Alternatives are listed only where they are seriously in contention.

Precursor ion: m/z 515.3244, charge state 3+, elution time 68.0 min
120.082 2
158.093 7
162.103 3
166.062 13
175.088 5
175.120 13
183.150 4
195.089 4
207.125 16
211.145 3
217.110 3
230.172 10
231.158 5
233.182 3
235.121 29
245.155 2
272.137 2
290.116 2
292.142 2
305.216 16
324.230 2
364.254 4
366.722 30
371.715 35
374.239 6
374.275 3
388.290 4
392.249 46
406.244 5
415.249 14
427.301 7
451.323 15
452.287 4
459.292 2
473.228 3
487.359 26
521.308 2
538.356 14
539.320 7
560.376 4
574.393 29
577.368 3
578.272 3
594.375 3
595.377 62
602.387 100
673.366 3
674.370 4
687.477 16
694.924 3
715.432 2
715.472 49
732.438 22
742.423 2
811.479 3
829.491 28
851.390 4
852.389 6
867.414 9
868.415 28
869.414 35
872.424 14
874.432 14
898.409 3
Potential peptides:
1. (tmtpro)-SPLIPHGSK(tmtpro) [0.99]
PTMs: a TMTpro tag on the N-terminus and a TMTpro tag on K9
Elemental formula: C58[13C]14H120N14[15N]4O18
Theoretical neutral mass: 1542.9379 Da
Precursor error: +8.7 ppm
Bonds covered: 7 of 8
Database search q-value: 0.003
Residues the ladder does not order: P2-L3
Ion assignments:
602.387: b(3)
595.377: y(3)
715.472: b(4)
392.249: b(1)
366.722: y(4)^2
235.121: int PH
574.393: a(3)
829.491: y(5)
732.438: y(4)
305.216: cleaved tag
207.125: int PH-CO
687.477: a(4)
451.323: y(1)
538.356: y(2)
415.249: y(5)^2
406.244: y(5)-H2O^2
183.150: int PL-CO
195.089: int HG
364.254: a(1)
211.145: int PL
811.479: y(5)-H2O
577.368: y(3)-H2O
292.142: int PHG
324.230: int PLI

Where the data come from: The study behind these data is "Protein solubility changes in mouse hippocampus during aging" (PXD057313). The sample is from Mus musculus. Proteins were cut into peptides with trypsin. Mass spectrometer: Orbitrap Exploris 480. Fragmentation method: HCD.